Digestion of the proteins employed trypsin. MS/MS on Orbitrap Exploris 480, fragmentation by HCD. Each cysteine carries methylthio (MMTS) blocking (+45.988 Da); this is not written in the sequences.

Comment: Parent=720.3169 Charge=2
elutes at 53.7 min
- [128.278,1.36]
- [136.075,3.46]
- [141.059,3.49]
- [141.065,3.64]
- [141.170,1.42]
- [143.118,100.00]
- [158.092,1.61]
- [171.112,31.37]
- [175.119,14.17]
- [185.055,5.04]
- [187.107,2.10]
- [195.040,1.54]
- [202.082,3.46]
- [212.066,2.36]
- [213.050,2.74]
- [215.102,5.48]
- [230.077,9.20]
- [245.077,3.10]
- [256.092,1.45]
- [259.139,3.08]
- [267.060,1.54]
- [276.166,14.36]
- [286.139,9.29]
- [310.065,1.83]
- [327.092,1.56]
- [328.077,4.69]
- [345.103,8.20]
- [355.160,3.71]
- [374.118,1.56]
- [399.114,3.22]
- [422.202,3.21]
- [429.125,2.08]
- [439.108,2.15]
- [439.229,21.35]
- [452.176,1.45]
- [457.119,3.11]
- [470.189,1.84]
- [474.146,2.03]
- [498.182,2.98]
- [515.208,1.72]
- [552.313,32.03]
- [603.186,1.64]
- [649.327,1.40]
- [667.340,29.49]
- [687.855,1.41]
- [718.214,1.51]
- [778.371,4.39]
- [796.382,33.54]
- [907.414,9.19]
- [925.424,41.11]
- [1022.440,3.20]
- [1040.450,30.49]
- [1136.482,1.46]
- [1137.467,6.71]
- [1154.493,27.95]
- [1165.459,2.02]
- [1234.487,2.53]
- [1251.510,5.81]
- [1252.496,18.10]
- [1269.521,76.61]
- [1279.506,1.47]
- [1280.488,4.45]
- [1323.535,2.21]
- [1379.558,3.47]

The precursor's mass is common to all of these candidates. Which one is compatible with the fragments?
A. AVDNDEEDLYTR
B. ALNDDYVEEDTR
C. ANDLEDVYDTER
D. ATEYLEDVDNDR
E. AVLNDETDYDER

Pick A, AVDNDEEDLYTR. Matches among the b and y ions: 13 for A, 2 for B, 2 for C, 1 for D and 4 for E.

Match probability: 99%
Assignments: imm(Y) at 136.075; a2 at 143.118; y1-NH3 at 158.092; b2 at 171.112; y1 at 175.119; internal VD-CO at 187.107; internal DN-CO at 202.082; internal VD at 215.102; internal DN at 230.077; internal DE at 245.077; y2-NH3 at 259.139; y2 at 276.166; b3 at 286.139; internal DND at 345.103; internal DEE at 374.118; y3-NH3 at 422.202; y3 at 439.229; internal DNDE at 474.146; b5-NH3 at 498.182; b5 at 515.208; y4 at 552.313; y5-H2O at 649.327; y5 at 667.340; y6-H2O at 778.371; y6 at 796.382; y7-H2O at 907.414; y7 at 925.424; y8-H2O at 1022.440; y8 at 1040.450; y9-H2O at 1136.482; y9-NH3 at 1137.467; y9 at 1154.493; y10-H2O at 1251.510; y10-NH3 at 1252.496; y10 at 1269.521